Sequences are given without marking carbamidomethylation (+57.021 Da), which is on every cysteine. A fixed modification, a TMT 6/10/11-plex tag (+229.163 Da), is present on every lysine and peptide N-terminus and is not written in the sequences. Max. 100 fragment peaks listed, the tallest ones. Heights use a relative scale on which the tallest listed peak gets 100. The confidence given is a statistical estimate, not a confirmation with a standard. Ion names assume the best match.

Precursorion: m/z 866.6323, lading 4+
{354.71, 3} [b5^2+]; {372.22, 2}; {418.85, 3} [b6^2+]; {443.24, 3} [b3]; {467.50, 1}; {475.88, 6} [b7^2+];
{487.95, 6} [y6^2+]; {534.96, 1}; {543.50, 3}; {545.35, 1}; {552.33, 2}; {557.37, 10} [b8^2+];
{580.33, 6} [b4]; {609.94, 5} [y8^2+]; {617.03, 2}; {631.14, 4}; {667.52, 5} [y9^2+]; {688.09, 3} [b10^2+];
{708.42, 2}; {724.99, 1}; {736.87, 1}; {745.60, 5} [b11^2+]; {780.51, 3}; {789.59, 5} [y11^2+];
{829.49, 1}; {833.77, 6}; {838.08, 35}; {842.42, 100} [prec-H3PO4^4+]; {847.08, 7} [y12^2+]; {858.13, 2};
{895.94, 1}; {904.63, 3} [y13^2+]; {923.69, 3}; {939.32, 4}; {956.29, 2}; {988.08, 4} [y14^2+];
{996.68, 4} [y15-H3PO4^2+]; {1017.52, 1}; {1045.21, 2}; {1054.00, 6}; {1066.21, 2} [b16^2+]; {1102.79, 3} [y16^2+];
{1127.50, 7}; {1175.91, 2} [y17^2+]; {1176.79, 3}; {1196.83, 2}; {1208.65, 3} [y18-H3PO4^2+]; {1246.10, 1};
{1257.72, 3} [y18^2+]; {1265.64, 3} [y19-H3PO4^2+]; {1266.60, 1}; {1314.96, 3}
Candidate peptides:
- AAAHQQNYFNDS[Phospho]DDEDDEDNIKQSR | 0.98
Calculated mass: 3462.5003 Da; Share of listed intensity explained: 65%; Cleavages seen: 15 of 24; Protein match: Chromo domain-containing protein 1 (CHD1, P32657); Position in protein: 25-49; Order not fixed by the main ion series: A1-A3, E15-D16, E18-D19, N20-R25

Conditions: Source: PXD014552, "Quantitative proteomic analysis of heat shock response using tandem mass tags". Sample: Saccharomyces cerevisiae. Conditions of this sample: run type: fraction series; method: TMT 2-plex, multinotch SPS-MS3, Orbitrap Fusion; fraction: super-fraction 4. Fragment tolerance: 0.5 m/z.